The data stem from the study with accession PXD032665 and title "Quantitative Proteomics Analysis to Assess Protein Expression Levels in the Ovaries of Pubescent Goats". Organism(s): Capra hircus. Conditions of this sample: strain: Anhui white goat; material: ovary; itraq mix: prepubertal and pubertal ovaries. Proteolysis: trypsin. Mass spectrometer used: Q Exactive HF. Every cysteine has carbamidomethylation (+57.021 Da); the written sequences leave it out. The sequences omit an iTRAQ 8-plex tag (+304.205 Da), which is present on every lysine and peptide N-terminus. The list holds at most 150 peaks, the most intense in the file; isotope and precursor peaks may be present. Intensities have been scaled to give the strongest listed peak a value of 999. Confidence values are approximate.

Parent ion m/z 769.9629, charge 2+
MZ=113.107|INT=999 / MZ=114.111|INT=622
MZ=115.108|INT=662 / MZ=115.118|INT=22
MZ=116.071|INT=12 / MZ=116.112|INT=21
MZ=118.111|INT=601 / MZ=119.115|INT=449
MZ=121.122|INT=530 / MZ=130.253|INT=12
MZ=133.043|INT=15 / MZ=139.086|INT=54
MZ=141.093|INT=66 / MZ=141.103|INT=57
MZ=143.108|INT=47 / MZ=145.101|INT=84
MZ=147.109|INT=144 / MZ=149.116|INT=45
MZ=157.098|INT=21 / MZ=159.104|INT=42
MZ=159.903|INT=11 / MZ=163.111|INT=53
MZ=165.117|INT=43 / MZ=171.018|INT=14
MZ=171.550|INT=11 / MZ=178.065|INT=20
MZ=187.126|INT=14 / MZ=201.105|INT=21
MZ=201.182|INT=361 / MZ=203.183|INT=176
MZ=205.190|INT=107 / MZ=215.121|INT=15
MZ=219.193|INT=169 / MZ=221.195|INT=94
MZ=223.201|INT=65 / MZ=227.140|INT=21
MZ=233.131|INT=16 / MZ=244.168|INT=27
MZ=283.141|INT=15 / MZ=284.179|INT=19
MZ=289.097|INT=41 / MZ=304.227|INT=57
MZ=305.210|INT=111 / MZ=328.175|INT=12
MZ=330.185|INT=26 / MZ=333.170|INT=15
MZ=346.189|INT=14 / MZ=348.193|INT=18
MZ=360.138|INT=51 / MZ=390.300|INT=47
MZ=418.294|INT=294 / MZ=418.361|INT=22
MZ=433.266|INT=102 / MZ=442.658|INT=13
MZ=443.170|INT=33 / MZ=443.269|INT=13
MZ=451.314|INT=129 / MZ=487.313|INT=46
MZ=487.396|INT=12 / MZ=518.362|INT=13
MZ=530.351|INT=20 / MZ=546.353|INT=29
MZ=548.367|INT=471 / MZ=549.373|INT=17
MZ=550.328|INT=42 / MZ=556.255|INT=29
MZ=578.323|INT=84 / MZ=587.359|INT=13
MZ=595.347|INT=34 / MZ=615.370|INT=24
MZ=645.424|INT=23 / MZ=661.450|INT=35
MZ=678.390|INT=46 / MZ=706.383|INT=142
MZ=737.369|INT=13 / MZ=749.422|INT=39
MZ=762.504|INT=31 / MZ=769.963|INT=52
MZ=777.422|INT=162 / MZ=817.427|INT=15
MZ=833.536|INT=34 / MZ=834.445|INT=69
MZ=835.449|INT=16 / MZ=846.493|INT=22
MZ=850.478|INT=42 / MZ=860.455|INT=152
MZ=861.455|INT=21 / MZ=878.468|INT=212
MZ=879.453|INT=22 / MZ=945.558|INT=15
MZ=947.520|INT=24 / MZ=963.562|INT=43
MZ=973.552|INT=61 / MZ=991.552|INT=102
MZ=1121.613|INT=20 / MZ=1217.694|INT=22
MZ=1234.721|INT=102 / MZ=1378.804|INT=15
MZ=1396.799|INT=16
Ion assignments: [(451.314, "y1"), (548.367, "y2"), (661.450, "y3"), (762.504, "y4"), (833.536, "y5"), (1121.613, "y7"), (418.294, "b1"), (578.323, "b2"), (706.383, "b3"), (777.422, "b4"), (878.468, "b5"), (991.552, "b6"), (860.455, "b5-H2O"), (390.300, "a1"), (550.328, "a2"), (678.390, "a3"), (749.422, "a4"), (769.963, "precursor^2+"), (289.097, "internal-CQ"), (133.043, "imm C(cam)"), (305.210, "cleaved tag"), (113.107, "reporter"), (114.111, "reporter"), (115.108, "reporter"), (115.118, "reporter"), (116.112, "reporter"), (118.111, "reporter"), (119.115, "reporter"), (121.122, "reporter"), (549.373, "y2 isotope"), (861.455, "b5-H2O isotope")]
Likeliest peptide: LCQATLPK
Confidence: 99%
Modifications: only the fixed ones
Calculated monoisotopic mass: 1537.9112 Da
Explained intensity: 68%
Bonds covered: 7 of 7
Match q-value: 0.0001
Protein: Complement factor properdin (CFP, A0A452FGS4)
Location: 418-425
Species: Capra hircus
Observed mass: 1537.911 Da
Residues whose order the peaks leave open: none